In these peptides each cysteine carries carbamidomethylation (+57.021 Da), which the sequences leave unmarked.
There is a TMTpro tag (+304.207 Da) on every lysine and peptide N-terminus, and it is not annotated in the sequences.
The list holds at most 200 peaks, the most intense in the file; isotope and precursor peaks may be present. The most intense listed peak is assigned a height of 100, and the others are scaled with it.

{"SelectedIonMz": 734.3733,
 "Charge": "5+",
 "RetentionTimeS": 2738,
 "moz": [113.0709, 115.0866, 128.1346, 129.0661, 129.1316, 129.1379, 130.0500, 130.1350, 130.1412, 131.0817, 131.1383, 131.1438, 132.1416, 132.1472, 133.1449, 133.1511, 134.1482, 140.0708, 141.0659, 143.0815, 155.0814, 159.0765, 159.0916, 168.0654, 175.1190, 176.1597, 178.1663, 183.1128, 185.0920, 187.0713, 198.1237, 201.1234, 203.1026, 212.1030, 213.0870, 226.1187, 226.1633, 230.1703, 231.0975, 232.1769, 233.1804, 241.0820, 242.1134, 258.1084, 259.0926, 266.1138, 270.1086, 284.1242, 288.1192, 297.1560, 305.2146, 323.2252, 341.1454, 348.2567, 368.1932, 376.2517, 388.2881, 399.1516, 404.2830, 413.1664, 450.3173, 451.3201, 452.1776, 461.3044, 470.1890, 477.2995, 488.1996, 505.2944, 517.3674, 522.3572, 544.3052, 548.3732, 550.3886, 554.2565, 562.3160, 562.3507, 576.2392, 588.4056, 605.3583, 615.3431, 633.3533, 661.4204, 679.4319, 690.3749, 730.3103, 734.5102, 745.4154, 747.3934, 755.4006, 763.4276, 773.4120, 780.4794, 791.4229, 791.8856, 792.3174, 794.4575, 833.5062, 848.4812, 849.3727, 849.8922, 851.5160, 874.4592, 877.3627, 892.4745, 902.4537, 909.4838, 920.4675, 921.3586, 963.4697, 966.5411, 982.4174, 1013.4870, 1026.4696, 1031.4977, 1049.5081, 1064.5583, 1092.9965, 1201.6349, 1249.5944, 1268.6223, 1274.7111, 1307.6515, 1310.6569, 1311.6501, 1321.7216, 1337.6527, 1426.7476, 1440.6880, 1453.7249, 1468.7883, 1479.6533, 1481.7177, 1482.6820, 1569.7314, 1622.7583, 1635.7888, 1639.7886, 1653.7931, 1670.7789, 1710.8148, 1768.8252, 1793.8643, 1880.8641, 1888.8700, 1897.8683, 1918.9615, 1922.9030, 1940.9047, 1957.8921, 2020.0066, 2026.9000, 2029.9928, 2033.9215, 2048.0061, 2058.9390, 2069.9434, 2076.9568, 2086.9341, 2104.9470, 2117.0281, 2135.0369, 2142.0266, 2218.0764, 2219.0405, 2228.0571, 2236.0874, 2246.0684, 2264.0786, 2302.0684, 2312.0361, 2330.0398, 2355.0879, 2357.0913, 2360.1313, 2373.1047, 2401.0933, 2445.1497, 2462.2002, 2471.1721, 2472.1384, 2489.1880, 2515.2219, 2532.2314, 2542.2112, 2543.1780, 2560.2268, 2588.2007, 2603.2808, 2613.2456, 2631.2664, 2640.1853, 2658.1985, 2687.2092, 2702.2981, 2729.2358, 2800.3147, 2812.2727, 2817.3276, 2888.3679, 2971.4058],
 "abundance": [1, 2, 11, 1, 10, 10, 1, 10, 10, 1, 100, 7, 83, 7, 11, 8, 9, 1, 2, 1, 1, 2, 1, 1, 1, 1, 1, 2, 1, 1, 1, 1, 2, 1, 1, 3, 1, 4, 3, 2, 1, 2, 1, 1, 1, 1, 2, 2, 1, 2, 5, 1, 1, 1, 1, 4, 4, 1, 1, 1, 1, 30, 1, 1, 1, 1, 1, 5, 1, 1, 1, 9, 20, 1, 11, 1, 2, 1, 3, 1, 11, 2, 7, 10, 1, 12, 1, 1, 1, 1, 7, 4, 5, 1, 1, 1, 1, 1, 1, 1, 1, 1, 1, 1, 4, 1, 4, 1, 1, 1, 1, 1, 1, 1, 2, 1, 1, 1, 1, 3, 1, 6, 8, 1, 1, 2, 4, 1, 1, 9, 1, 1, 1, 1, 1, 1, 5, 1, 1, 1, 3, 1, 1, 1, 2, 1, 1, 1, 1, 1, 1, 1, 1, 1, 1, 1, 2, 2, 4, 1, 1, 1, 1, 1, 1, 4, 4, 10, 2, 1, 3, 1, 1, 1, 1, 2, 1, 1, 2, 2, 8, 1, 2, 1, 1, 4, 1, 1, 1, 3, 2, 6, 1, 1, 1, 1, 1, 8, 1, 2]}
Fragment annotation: y1 = 451.3201, y1²⁺ = 226.1633, y2 = 550.3886, y3 = 679.4319, y4 = 780.4794, y5 = 851.5160, y6 = 966.5411, b1 = 376.2517, b2 = 505.2944, b3 = 562.3160, b4 = 633.3533, b5 = 690.3749, b6 = 791.4229, b7 = 920.4675, b8 = 1049.5081, b13 = 1918.9615, b14 = 2048.0061, b15 = 2135.0369, b16 = 2264.0786, b18 = 2489.1880, b19 = 2560.2268, b20 = 2631.2664, b21 = 2702.2981, b22 = 2817.3276, b23 = 2888.3679, y3-H2O = 661.4204, y5-H2O = 833.5062, b3-H2O = 544.3052, b4-H2O = 615.3431, b6-H2O = 773.4120, b7-H2O = 902.4537, b8-H2O = 1031.4977, b14-H2O = 2029.9928, b15-H2O = 2117.0281, b16-H2O = 2246.0684, b18-H2O = 2471.1721, b19-H2O = 2542.2112, b20-H2O = 2613.2456, b22-NH3 = 2800.3147, b24-H2O = 2971.4058, a1 = 348.2567, a2 = 477.2995, a4 = 605.3583, a6 = 763.4276, a7 = 892.4745, a14 = 2020.0066, a16 = 2236.0874, a19 = 2532.2314, a20 = 2603.2808, int. AA-CO = 115.0866, int. GA = 129.0661, int. GT-CO = 131.0817, int. GT-H2O = 141.0659, int. AA = 143.0815, int. GT = 159.0765, int. EG = 187.0713, int. PQ-CO = 198.1237, int. TE-CO = 203.1026, int. TE-H2O = 213.0870, int. PQ = 226.1187, int. TE = 231.0975, int. EE-H2O = 241.0820, int. EGA = 258.1084, int. EE = 259.0926, int. GTE-H2O = 270.1086, int. GTE = 288.1192, int. PQA = 297.1560, int. PQAA = 368.1932, int. PQAAAD = 554.2565, int. KE = 562.3507, tag ion = 305.2146, reporter = 128.1346, reporter = 129.1316, reporter = 129.1379, reporter = 130.1350, reporter = 130.1412, reporter = 131.1383, reporter = 131.1438, reporter = 132.1416, reporter = 132.1472, reporter = 133.1449, reporter = 133.1511, reporter = 134.1482
Proposed peptide: AEGAGTEEEGTQKESEPQAAADATEVK with a sodium ion in place of a proton (+21.982 Da) (unlocalised)
Probability: 0.90
From protein: Brain acid soluble protein 1 (Basp1, Q05175); Protein positions: 26-52; Organism: Rattus norvegicus

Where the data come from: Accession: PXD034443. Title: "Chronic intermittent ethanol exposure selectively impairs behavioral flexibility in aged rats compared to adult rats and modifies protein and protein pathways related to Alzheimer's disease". The sample comes from Rattus norvegicus. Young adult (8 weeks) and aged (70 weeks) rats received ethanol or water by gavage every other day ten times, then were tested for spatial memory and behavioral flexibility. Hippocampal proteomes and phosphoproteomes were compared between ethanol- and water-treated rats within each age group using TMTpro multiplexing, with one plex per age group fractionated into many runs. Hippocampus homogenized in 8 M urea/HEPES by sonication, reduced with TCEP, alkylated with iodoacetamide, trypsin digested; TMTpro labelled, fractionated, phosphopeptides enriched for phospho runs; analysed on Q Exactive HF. The enzyme used for digestion was trypsin. Recorded on Q Exactive HF.